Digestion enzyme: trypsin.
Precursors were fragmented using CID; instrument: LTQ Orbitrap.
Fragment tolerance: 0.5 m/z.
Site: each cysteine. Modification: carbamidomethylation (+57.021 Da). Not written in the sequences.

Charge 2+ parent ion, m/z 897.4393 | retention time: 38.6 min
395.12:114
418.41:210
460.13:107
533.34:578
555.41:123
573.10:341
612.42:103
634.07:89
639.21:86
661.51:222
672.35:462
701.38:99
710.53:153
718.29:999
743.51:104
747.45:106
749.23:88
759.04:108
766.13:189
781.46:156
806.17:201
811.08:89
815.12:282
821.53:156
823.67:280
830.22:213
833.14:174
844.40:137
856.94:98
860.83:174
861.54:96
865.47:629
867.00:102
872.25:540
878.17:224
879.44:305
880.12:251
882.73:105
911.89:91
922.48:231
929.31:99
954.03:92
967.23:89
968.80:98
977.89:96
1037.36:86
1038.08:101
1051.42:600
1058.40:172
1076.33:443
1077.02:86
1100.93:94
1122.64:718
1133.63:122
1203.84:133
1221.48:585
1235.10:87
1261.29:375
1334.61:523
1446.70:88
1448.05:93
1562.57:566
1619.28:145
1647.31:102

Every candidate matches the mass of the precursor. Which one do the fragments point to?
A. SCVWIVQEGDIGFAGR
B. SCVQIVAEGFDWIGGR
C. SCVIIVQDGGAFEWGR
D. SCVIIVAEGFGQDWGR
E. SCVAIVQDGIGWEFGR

Choice D, SCVIIVAEGFGQDWGR. The b and y ion matches total 5 for A, 3 for B, 12 for C, 22 for D and 5 for E.

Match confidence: 0.99
Marked peaks: 718.29 y_6, 1122.64 y_10, 865.47 y_7, 1051.42 y_9, 1221.48 y_11, 533.34 y_4, 1562.57 b_14, 872.25 b_8, 1334.61 y_12, 672.35 b_6, 1076.33 b_10, 573.10 b_5, 922.48 y_8, 661.51 y_5, 418.41 y_3, 1058.40 b_10-H2O, 555.41 b_5-H2O, 1133.63 b_11, 460.13 b_4, 743.51 b_7, 929.31 b_9